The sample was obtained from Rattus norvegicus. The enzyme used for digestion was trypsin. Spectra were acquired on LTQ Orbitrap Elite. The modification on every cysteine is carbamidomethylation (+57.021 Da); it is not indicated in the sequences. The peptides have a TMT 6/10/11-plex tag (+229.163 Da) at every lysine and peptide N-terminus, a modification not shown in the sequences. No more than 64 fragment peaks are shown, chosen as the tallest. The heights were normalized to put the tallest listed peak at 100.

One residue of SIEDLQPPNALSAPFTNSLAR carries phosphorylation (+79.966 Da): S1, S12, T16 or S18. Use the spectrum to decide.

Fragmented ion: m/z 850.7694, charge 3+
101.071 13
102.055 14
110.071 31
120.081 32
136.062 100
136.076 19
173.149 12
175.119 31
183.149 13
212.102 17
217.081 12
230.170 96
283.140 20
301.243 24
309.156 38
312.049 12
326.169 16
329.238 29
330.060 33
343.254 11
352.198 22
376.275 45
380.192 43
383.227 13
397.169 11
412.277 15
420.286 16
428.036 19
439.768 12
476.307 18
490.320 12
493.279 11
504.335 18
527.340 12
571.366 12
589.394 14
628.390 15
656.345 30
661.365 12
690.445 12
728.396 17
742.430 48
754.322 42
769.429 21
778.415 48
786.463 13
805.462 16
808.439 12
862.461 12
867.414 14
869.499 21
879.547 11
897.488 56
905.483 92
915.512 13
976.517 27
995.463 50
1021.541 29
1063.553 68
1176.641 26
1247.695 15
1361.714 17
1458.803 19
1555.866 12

The residue carrying it is S1: S(ph)IEDLQPPNALSAPFTNSLAR. Compatible with y15++ at 778.415, b6 at 995.463 and y10 at 1063.553: S1. Not compatible: S12. Checked against y8 at 905.483, b6 at 995.463 and y10 at 1063.553: S1 fits, no fit for T16. Checked against y8 at 905.483, b6 at 995.463 and y10 at 1063.553: S1 fits, no fit for S18.

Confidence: near certain, 99%
Ions assigned: 175.119 = y1 | 661.365 = y6 | 808.439 = y7 | 905.483 = y8 | 976.517 = y9 | 1063.553 = y10 | 1176.641 = y11 | 1361.714 = y13 | 778.415 = y15++ | 397.169 = b1 | 754.322 = b4 | 867.414 = b5 | 995.463 = b6 | 412.277 = b2-H3PO4 | 656.345 = b4-H3PO4 | 769.429 = b5-H3PO4 | 897.488 = b6-H3PO4 | 283.140 = int(PNA) | 309.156 = int(PPN) | 380.192 = int(PPNA) | 493.279 = int(PPNAL) | 101.071 = imm. Q | 102.055 = imm. E | 120.081 = imm. F | 230.170 = intact tag